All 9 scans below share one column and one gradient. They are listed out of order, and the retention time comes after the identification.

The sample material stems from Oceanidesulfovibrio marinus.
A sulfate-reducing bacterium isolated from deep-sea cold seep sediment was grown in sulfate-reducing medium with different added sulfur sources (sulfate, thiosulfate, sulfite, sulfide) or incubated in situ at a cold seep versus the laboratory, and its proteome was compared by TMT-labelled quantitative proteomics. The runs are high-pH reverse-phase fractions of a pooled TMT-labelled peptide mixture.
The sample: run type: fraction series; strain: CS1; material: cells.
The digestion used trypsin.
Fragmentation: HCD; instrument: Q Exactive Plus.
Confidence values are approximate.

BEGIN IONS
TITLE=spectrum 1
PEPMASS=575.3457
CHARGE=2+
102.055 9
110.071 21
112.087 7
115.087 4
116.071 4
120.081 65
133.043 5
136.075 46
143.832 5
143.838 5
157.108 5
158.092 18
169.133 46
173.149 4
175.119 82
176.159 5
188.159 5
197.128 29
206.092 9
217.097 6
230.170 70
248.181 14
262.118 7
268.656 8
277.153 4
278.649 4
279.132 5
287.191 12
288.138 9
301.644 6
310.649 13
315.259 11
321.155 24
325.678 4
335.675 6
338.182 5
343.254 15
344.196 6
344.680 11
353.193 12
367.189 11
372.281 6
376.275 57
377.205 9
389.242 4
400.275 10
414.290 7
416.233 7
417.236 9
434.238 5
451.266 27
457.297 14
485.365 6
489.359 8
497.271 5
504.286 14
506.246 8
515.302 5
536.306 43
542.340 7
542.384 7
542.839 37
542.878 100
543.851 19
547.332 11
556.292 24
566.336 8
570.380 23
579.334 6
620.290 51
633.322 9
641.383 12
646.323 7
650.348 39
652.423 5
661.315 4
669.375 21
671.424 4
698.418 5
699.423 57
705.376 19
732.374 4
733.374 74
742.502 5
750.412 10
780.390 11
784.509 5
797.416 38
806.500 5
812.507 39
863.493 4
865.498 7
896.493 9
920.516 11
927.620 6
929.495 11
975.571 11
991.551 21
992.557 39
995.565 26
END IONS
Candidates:
#1 (tmt)-GLGIELYR [almost certain]
Peak assignments:
102.055,imm E
112.087,imm R-NH3
136.075,imm Y
157.108,y1-H2O
158.092,y1-NH3
175.119,y1
230.170,cleaved tag
287.191,b1
321.155,y2-NH3
338.182,y2
372.281,a2
400.275,b2
434.238,y3-NH3
451.266,y3
457.297,b3
542.384,a4
566.336,prec-H2O++
570.380,b4
671.424,a5
699.423,b5
750.412,y6
784.509,a6
812.507,b6
863.493,y7
975.571,b7
Probable second peptide in the scan: (tmt)-M(ox)ENIPVFNC(cam)K(tmt) [z=3] - y1 376.275, b2 506.246, y2 536.306, b3 620.290, y3 650.348, b4 733.374, y4 797.416, b6 929.495
Recorded at 38.4 min

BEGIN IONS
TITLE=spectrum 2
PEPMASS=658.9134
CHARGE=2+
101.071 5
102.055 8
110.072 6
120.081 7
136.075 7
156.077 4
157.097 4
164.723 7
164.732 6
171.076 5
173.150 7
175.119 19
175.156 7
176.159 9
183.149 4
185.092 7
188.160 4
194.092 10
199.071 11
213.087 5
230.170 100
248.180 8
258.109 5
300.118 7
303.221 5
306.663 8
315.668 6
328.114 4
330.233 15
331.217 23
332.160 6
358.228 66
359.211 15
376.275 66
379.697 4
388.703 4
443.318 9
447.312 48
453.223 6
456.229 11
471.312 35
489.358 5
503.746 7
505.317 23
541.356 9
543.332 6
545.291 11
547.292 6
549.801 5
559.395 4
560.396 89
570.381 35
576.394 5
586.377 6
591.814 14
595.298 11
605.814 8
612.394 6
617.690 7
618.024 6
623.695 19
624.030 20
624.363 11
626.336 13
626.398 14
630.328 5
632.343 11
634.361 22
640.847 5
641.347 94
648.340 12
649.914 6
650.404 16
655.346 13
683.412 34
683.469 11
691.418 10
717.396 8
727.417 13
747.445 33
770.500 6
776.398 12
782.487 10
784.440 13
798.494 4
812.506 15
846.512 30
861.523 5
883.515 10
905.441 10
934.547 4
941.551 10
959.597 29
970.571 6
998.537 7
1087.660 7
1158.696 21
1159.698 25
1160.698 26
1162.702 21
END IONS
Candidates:
#1 (tmt)-QIVLEEK(tmt) [almost certain]
Peak assignments:
101.071,imm Q
102.055,imm E
230.170,cleaved tag
330.233,a1
358.228,b1
376.275,y1
443.318,a2
471.312,b2
505.317,y2
570.381,b3
634.361,y3
650.404,prec-NH3++
683.469,b4
747.445,y4
812.506,b5
846.512,y5
941.551,b6
959.597,y6
Probable second peptide in the scan: (tmt)-TDTTQETSTVGPLQIR [z=3] - y1 175.119, b3 547.292, y5 626.398, b4 648.340, b5 776.398, y7 782.487, b6 905.441, y9 970.571
Recorded at 31.7 min

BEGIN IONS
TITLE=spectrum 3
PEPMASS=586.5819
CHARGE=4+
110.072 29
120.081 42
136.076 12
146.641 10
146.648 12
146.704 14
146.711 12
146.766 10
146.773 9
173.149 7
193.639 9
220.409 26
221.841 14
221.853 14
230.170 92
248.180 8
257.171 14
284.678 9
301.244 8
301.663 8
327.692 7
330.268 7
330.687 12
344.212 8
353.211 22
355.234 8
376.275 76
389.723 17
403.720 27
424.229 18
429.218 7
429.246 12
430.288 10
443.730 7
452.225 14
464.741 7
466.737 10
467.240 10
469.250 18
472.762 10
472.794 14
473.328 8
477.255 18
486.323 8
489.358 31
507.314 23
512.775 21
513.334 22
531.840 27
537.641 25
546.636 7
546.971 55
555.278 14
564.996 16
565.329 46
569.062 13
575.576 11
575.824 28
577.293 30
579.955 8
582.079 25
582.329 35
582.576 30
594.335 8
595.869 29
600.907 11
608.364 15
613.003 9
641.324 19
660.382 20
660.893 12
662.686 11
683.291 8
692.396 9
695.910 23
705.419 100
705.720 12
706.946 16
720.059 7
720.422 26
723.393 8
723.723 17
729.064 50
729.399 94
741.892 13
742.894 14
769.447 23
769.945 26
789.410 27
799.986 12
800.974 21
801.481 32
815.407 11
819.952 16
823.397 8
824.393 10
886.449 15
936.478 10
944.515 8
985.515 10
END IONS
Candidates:
#1 (tmt)-RYQEFAEQK(tmt)PTMK(tmt) [almost certain]
Peak assignments:
120.081,imm F
136.076,imm Y
193.639,b1++
230.170,cleaved tag
330.687,b3-NH3++
353.211,y4++
376.275,y1
403.720,b4++
477.255,b5++
507.314,y2
512.775,b6++
531.840,y5++
546.971,b9+++
577.293,b7++
582.079,prec-H2O++++
582.329,prec-NH3++++
582.576,prec-NH3++++ isotope
595.869,y6++
608.364,y3
613.003,b11+++
641.324,b8++
695.910,y8++
705.419,y4
769.447,y9++
769.945,y9++ isotope
789.410,b4-NH3
819.952,b9++
936.478,b5-NH3
Recorded at 25.3 min

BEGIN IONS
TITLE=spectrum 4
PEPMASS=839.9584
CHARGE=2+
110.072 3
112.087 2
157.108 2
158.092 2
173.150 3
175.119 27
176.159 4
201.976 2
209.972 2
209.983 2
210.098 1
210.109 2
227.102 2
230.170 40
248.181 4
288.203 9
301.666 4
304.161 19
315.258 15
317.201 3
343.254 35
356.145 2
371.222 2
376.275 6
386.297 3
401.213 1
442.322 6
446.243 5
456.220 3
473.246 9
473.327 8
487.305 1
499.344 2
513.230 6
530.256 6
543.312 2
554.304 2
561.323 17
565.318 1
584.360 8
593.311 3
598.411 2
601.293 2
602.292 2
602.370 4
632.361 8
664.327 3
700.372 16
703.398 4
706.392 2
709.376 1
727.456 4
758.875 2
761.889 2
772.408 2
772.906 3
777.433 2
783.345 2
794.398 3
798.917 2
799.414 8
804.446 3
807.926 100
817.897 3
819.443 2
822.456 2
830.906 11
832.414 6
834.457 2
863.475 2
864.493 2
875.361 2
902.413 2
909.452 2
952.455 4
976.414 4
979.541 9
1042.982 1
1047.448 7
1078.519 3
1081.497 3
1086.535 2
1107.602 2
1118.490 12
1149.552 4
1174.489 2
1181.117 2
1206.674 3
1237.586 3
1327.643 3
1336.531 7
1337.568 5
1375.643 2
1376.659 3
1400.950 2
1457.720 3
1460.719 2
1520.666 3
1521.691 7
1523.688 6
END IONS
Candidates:
#1 (tmt)-LVGVEHDGAVPGGSR [almost certain]
Peak assignments:
110.072,imm H
112.087,imm R-NH3
157.108,y1-H2O
158.092,y1-NH3
175.119,y1
230.170,cleaved tag
315.258,a1
343.254,b1
442.322,b2
456.220,y5-NH3
473.246,y5
499.344,b3
554.304,b9++
598.411,b4
700.372,y8
727.456,b5
952.455,y10
979.541,b7
1081.497,y11
1107.602,b9
1206.674,b10
1237.586,y13
Recorded at 23.2 min

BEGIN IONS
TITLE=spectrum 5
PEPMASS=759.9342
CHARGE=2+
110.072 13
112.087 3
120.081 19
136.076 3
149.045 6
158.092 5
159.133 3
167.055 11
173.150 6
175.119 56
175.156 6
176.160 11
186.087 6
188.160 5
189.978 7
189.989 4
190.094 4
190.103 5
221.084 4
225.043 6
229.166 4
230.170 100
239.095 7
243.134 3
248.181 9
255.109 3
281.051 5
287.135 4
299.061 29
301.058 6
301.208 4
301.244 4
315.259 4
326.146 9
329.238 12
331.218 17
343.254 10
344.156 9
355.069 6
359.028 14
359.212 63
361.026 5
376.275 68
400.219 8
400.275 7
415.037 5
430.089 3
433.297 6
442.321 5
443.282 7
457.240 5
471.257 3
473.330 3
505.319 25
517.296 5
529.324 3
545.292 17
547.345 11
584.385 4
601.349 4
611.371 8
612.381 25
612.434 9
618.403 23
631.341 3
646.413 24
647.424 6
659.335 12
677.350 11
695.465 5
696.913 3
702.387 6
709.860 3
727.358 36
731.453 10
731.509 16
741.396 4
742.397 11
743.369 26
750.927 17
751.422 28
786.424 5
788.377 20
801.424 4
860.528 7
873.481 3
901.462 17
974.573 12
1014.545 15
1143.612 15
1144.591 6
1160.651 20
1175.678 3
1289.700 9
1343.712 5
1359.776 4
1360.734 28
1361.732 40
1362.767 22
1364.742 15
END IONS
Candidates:
#1 (tmt)-EWNELLEK(tmt) [almost certain]
Peak assignments:
230.170,cleaved tag
331.218,a1
359.212,b1
376.275,y1
505.319,y2
517.296,a2
545.292,b2
618.403,y3
631.341,a3
659.335,b3
750.927,prec-H2O++
751.422,prec-NH3++
788.377,b4
860.528,y5
901.462,b5
974.573,y6
1014.545,b6
1160.651,y7
Recorded at 44.4 min

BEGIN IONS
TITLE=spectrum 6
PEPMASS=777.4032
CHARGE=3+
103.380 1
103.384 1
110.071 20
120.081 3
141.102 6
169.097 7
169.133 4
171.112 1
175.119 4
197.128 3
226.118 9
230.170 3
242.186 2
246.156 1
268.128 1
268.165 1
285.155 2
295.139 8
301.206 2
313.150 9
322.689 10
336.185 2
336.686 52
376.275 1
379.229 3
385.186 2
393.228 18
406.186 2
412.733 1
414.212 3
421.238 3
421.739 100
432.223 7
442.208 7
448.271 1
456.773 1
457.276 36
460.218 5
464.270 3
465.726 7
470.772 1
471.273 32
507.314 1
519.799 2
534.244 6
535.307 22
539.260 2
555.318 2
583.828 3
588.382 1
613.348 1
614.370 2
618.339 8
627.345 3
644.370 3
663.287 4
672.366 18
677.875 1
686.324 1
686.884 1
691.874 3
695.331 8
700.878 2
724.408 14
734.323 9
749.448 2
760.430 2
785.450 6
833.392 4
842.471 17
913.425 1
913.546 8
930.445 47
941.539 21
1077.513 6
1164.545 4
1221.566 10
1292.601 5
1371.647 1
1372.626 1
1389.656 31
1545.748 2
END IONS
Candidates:
#1 (tmt)-AYAHLGVPAGSFPVAEQC(cam)AR [almost certain]
Peak assignments:
110.071,imm H
120.081,imm F
141.102,PA-CO internal
169.097,PA internal
169.133,VP-CO internal
171.112,LG internal
175.119,y1
197.128,VP internal
226.118,PAG internal
230.170,cleaved tag
246.156,y2
268.165,VPA internal
301.206,b1
313.150,PAGS internal
336.686,b4++
393.228,b5++
406.186,y3
412.733,b6-H2O++
421.739,b6++
460.218,PAGSF internal
464.270,b2
465.726,y8++
471.273,b7++
507.314,a3
519.799,b8++
534.244,y4
535.307,b3
539.260,y9++
555.318,b9++
583.828,b10++
618.339,b11-H2O++
627.345,b11++
644.370,a4
663.287,y5
672.366,b4
686.324,y13-H2O++
691.874,b12-H2O++
695.331,y13++
700.878,b12++
734.323,y6
785.450,b5
833.392,y7
842.471,b6
913.425,y8-NH3
913.546,a7
930.445,y8
941.539,b7
1077.513,y9
1164.545,y10
1221.566,y11
1292.601,y12
1371.647,y13-H2O
1372.626,y13-NH3
1389.656,y13
1545.748,y15
Recorded at 36.5 min

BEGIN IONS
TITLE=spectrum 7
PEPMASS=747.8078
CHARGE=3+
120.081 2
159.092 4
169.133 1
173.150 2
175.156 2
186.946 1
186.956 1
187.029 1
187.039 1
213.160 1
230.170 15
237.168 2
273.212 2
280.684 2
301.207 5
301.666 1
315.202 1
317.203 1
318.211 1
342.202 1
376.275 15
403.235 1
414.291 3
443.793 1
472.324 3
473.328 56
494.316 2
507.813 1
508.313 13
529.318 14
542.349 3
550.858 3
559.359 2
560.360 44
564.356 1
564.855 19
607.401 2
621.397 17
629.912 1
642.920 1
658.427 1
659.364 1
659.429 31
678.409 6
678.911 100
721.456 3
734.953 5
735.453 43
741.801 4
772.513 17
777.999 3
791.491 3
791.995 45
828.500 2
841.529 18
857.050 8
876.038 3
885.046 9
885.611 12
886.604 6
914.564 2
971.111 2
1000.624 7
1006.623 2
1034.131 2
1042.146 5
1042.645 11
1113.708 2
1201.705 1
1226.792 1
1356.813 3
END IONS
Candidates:
#1 (tmt)-AIDK(tmt)ELLDILVSPK(tmt) [almost certain]
Peak assignments:
213.160,LV internal
230.170,cleaved tag
237.168,y2++
273.212,a1
280.684,y3++
301.207,b1
342.202,LLD internal
376.275,y1
414.291,b2
443.793,b4++
473.328,y2
508.313,b5++
529.318,b3
542.349,y3-H2O
560.360,y3
564.855,b6++
621.397,b7++
659.429,y4
678.911,b8++
735.453,b9++
741.801,prec-H2O+++
772.513,y5
791.995,b10++
841.529,b11++
857.050,y11++
876.038,b12-H2O++
885.046,b12++
914.564,y12++
971.111,y13++
1000.624,y7
1113.708,y8
1226.792,y9
1356.813,b8
Recorded at 56.8 min

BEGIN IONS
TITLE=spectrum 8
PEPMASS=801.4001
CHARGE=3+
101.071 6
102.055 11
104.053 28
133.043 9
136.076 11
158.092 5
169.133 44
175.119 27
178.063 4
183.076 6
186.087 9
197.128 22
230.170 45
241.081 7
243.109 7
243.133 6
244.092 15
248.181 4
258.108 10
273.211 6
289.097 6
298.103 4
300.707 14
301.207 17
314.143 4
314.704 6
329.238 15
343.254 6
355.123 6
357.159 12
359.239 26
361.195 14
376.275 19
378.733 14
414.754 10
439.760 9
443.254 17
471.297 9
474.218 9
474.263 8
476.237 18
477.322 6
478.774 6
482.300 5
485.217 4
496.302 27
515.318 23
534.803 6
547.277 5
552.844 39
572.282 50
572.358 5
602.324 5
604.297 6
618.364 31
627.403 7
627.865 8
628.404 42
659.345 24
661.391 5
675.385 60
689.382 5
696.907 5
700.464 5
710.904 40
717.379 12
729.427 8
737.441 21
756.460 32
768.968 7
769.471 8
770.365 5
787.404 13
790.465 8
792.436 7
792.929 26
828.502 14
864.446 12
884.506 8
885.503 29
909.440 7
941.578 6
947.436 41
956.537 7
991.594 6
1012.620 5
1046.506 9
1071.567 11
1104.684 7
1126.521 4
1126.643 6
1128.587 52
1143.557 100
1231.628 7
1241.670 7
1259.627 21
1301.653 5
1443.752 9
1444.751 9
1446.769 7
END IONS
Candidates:
#1 (tmt)-VWLQEADGMPVC(cam)QGQDALR [almost certain]
Peak assignments:
101.071,imm Q
102.055,imm E
104.053,imm M
133.043,imm C(cam)
158.092,y1-NH3
175.119,y1
230.170,cleaved tag
244.092,ADG internal
314.143,QGQ internal
329.238,b1
357.159,PVC(cam) internal
359.239,y3
474.218,y8++
474.263,y4
485.217,PVC(cam)Q internal
515.318,b2
572.282,y10++
602.324,y5
628.404,b3
659.345,y6
756.460,b4
787.404,y7
885.503,b5
947.436,y8
956.537,b6
1046.506,y9
1071.567,b7
1126.521,y10-NH3
1128.587,b8
1143.557,y10
1231.628,a9
1259.627,b9
Probable second peptide in the scan: (tmt)-MDAGLFPYTK(tmt) [z=2] - y1 376.275, b2 476.237, y2 477.322, b3 547.277, b4 604.297, b5 717.379, y4 737.441, b6 864.446, y5 884.506
Recorded at 45.4 min

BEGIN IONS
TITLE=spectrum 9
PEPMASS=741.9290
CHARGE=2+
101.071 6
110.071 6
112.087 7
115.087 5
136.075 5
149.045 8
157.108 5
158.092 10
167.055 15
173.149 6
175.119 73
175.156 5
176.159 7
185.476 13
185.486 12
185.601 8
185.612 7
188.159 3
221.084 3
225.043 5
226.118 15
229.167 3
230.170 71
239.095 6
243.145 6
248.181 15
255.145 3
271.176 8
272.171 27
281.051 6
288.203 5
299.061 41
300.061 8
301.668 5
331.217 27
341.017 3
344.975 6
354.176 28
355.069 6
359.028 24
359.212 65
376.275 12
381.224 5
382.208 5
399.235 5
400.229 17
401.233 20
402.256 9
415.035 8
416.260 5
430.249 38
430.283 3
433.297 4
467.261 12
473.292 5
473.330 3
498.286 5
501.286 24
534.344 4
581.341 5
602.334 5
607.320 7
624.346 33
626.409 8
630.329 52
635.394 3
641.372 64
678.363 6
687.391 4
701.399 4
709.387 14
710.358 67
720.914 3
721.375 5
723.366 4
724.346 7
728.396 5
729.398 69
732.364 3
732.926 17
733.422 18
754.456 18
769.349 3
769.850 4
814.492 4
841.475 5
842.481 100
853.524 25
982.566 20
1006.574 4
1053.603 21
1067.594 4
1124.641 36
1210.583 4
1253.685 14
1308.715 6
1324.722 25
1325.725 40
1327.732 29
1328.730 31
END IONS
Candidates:
#1 (tmt)-EAAEVIPQQLR [almost certain]
Peak assignments:
101.071,imm Q
112.087,imm R-NH3
157.108,y1-H2O
158.092,y1-NH3
175.119,y1
226.118,PQ internal
230.170,cleaved tag
271.176,y2-NH3
288.203,y2
331.217,a1
354.176,PQQ internal
359.212,b1
399.235,y3-NH3
402.256,a2
416.260,y3
430.249,b2
467.261,IPQQ internal
473.292,a3
501.286,b3
602.334,a4
624.346,y5-NH3
630.329,b4
641.372,y5
701.399,a5
729.398,b5
732.926,prec-H2O++
733.422,prec-H2O++ isotope
754.456,y6
814.492,a6
842.481,b6
853.524,y7
982.566,y8
1053.603,y9
1067.594,b8
1124.641,y10
Recorded at 31.9 min